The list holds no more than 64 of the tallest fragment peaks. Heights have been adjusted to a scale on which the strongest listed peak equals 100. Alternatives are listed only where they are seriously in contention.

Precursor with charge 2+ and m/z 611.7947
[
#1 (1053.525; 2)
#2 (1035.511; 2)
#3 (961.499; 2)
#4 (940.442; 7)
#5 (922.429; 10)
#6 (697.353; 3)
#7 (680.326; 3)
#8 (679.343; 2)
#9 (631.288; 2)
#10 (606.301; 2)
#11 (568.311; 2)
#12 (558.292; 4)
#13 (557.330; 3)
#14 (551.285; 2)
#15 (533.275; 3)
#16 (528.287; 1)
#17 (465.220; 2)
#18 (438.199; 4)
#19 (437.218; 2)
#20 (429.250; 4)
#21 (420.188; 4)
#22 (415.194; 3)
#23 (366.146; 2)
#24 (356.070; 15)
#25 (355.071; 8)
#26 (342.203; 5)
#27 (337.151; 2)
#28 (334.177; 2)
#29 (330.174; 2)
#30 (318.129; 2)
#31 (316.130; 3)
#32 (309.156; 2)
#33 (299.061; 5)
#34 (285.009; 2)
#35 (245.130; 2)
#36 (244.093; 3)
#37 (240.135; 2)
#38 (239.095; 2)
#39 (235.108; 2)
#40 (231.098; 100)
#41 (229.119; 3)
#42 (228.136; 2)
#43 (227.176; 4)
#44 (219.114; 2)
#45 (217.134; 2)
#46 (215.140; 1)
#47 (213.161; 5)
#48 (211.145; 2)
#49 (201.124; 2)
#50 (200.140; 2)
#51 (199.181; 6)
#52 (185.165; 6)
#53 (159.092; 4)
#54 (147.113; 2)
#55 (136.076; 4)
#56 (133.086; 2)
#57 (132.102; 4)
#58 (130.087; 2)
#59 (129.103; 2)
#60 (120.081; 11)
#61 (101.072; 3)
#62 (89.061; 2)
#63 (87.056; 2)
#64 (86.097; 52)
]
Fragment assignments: no assignments
Match: not identified

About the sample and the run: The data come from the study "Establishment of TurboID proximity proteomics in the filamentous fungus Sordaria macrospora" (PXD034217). Sample source (organism): Sordaria macrospora. Conditions of this sample: material: mycelium; medium: Sordaria Westergaard's medium with 50 nM biotin and 40 mg/L arginine; time: 4 days growth; treatment: biotin boost 10 µM, 30 min; extract: biotin affinity purification (Strep-Tactin). Digestion was done with trypsin. What were the spectra measured on? Q Exactive HF. Fragment m/z values are singly charged equivalents where a charge could be assigned, and as recorded otherwise.